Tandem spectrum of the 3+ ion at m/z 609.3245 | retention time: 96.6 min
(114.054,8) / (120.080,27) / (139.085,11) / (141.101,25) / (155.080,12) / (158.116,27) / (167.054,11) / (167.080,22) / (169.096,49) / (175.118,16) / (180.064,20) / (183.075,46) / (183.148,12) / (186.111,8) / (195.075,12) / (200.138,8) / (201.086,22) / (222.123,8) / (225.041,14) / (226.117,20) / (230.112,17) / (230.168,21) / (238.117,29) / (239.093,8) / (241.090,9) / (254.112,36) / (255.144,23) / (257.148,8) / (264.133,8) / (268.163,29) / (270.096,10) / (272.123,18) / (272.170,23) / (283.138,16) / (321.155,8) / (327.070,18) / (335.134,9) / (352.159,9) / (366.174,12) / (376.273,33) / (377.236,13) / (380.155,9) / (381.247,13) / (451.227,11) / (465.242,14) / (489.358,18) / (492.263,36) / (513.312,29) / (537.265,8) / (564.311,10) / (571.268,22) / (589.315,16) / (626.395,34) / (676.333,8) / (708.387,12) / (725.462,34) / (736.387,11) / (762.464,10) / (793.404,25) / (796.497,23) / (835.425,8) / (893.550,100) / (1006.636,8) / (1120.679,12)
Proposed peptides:
1. (ac)-ASAVS(ph)PANLPAVLLQPR (0.99)
Modified residues: acetylation on the N-terminus and phosphorylation on S5
Precursor error: +1.0 ppm
Explained intensity: 43%
Neutral mass: 1824.952 Da
Marked peaks: {"b1": 114.054, "y1": 175.118, "b2-18": 183.075, "b2": 201.086, "b3-18": 254.112, "y2-17": 255.144, "internal PAV": 268.163, "b3": 272.123, "y2": 272.170, "internal PAN": 283.138, "internal LPAV": 381.247, "y4": 513.312, "b6-98": 537.265, "internal PANLPA": 564.311, "y5": 626.395, "y6": 725.462, "y7": 796.497, "b9-98": 835.425, "y8": 893.550, "y9": 1006.636, "y10": 1120.679}

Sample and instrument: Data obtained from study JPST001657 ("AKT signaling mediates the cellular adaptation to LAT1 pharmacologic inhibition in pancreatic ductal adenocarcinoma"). The specimen is from Homo sapiens. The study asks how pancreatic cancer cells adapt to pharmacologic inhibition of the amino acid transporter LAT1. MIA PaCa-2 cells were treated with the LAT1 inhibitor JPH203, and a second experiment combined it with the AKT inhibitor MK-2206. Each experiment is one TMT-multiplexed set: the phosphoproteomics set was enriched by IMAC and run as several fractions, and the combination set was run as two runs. The protein sample was treated with trypsin for digestion. Analysis was carried out on Q Exactive.